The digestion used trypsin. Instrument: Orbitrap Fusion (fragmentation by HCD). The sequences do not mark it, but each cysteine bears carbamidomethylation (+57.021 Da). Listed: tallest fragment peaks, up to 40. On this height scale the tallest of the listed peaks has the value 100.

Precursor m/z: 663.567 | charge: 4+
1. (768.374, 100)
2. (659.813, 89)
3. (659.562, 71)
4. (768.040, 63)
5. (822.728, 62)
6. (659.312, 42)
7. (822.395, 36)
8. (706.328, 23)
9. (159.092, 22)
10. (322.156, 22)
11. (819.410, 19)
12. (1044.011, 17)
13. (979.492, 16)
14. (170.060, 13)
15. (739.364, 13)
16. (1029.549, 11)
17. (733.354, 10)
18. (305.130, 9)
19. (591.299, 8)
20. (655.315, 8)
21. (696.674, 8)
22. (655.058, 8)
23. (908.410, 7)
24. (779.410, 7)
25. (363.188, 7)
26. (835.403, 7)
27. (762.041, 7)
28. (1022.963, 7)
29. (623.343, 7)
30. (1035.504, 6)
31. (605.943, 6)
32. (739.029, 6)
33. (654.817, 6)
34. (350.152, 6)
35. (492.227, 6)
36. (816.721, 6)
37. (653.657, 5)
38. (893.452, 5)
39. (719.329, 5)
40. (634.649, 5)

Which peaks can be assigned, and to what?
y3 = 363.188, y4 = 492.227, y5 = 591.299, y6 = 706.328, y7 = 819.410, y9 = 1029.549, y13²⁺ = 779.410, y17²⁺ = 979.492, y18²⁺ = 1044.011, y19³⁺ = 739.029, y20³⁺ = 768.040, y21³⁺ = 822.395, b2 = 350.152, y18-NH3²⁺ = 1035.504, b15-NH3²⁺ = 908.410, a2 = 322.156, precursor-NH3⁴⁺ = 659.312, imm. W = 159.092, precursor-NH3⁴⁺ 13C = 659.562, precursor-NH3⁴⁺ 13C2 = 659.813, y19³⁺ 13C = 739.364, y20³⁺ 13C = 768.374, y21³⁺ 13C = 822.728

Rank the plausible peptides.
1. WYSQEGDEVKRDEPLLDVETDK | almost certain

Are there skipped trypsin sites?
2 (after K10 and R11).